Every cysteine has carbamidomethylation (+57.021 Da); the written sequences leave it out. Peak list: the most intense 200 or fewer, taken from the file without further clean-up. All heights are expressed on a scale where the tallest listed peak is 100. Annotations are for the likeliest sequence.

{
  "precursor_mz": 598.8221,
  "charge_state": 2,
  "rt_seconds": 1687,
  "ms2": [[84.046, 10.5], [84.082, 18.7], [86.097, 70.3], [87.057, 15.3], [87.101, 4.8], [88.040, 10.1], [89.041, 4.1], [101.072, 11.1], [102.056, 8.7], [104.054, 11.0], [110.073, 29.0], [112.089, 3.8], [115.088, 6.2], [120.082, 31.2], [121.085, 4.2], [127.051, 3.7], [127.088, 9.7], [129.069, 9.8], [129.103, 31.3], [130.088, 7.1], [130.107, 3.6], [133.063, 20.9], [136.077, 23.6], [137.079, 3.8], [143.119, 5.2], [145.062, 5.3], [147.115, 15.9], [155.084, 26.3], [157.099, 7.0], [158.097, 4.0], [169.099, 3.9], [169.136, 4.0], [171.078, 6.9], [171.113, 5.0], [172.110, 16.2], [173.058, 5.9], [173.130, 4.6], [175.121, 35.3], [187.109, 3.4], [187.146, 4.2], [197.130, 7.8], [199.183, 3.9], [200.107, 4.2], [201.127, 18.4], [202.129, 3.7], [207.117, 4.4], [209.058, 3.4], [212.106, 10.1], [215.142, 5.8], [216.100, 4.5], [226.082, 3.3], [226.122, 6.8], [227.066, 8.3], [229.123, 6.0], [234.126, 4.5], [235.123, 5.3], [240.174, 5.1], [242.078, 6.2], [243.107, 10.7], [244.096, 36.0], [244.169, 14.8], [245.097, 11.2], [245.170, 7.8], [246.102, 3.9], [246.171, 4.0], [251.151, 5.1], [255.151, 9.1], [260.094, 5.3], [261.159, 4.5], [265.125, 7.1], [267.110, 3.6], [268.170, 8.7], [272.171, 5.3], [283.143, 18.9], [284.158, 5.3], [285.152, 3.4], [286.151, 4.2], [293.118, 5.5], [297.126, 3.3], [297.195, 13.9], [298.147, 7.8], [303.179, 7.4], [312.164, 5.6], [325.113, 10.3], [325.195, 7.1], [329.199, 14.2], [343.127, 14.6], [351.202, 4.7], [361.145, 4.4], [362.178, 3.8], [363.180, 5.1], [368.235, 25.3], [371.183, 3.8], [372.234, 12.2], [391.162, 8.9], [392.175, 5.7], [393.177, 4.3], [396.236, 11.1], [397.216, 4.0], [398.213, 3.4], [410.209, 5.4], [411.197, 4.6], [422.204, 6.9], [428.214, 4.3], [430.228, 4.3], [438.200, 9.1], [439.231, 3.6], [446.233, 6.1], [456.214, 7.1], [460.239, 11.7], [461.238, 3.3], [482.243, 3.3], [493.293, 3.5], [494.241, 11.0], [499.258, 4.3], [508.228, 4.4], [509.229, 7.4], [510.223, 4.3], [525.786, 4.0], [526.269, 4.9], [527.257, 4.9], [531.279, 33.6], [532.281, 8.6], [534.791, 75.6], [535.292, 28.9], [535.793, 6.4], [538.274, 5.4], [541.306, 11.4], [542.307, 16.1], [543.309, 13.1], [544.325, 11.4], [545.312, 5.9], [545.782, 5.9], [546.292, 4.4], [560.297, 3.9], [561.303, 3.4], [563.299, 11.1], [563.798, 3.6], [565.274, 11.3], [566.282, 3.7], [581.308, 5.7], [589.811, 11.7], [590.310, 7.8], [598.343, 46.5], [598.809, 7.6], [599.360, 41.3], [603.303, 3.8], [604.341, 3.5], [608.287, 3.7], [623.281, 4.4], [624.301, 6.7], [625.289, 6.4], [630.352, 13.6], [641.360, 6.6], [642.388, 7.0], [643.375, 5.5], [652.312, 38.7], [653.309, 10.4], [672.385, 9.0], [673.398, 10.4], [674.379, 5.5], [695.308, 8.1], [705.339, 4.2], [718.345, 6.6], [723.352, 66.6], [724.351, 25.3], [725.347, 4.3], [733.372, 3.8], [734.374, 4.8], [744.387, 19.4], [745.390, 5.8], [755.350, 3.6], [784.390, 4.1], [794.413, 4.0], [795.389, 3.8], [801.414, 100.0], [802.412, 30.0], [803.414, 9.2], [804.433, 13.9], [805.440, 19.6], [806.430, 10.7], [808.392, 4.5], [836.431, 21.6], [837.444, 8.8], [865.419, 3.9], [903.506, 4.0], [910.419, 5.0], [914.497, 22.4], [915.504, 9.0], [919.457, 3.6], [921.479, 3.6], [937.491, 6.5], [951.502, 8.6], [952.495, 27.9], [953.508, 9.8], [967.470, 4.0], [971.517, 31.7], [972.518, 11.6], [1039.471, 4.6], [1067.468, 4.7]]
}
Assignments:
175.121,y1 +R
272.171,y2 +P
329.199,y3 +G
460.239,y4 +M
531.279,y5 +A
630.352,y6 +V
744.387,y7 +N
801.414,y8 +G
914.497,y9 +L
971.517,y10 +G
534.791,y11²⁺ +P
563.299,y12²⁺ +G
129.069,b2 +AG
226.122,b3 +P
283.143,b4 +G
396.236,b5 +L
158.097,y1-NH3
255.151,y2-NH3
312.164,y3-NH3
784.390,y8-NH3
526.269,y11-NH3²⁺
101.072,a2
368.235,a5
589.811,prec-H2O²⁺
212.106,int(GPG)
268.170,int(PGL)
86.097,imm. L/I
87.057,imm. N
104.054,imm. M
112.089,imm. R-NH3
87.101,imm. L/I isotope
461.238,y4 isotope
532.281,y5 isotope
535.292,y11²⁺ isotope
535.793,y11²⁺ 2nd isotope
563.798,y12²⁺ isotope
590.310,prec-H2O²⁺ isotope
745.390,y7 isotope
802.412,y8 isotope
803.414,y8 2nd isotope
915.504,y9 isotope
972.518,y10 isotope
Best match: AGPGLGNVAMGPR
Est. probability: 99%
Other candidates: none in contention
Calculated monoisotopic mass: 1195.6132 Da
Neutral mass: 1195.630 Da
Cleavage: one end was not made by the enzyme
Order not shown by the fragments: none

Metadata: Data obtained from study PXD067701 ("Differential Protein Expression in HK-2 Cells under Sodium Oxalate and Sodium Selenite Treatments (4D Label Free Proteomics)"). Biological source: Homo sapiens. Sample conditions: strain: HK-2; material: cells. The proteins were cleaved with trypsin. The mass spectrometer used was Q Exactive, with HCD as the fragmentation method.